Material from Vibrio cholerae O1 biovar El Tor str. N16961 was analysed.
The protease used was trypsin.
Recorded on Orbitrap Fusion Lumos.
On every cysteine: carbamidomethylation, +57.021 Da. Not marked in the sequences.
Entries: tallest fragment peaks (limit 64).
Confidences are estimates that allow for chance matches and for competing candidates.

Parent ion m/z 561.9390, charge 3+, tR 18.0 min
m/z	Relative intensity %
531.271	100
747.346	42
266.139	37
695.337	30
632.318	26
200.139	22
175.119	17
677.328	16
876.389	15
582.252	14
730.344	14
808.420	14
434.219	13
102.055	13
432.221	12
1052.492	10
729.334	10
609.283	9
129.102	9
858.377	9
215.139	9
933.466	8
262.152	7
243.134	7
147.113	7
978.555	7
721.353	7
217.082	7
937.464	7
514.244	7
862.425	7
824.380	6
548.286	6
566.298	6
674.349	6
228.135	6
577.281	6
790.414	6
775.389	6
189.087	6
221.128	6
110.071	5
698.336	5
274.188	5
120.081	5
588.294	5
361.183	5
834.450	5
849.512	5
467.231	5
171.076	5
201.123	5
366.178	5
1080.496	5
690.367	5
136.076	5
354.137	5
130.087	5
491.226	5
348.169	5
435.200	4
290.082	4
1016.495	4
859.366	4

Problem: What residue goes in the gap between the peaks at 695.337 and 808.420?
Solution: Difference 113.083, in line with leucine or isoleucine (L/I) (residue mass 113.084).

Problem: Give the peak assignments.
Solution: {"175.119": "y1", "274.188": "y2", "434.219": "y3", "531.271": "y4", "266.139": "y4^2+", "632.318": "y5", "747.346": "y6", "876.389": "y7", "366.178": "b3", "566.298": "b5", "695.337": "b6", "348.169": "b6^2+", "808.420": "b7", "937.464": "b8", "1052.492": "b9", "514.244": "y4-NH3", "729.334": "y6-H2O", "858.377": "y7-H2O", "859.366": "y7-NH3", "548.286": "b5-H2O", "677.328": "b6-H2O", "790.414": "b7-H2O", "201.123": "a2", "189.087": "int(DT-CO)", "215.139": "int(EL-CO)", "217.082": "int(DT)", "243.134": "int(EL)", "102.055": "imm. E", "110.071": "imm. H"}

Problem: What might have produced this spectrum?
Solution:
* IN[Deamidated]HTVELEDTPCVR: 90%

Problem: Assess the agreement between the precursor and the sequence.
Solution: Against the calculated m/z of 561.9384, the error is +1.1 ppm.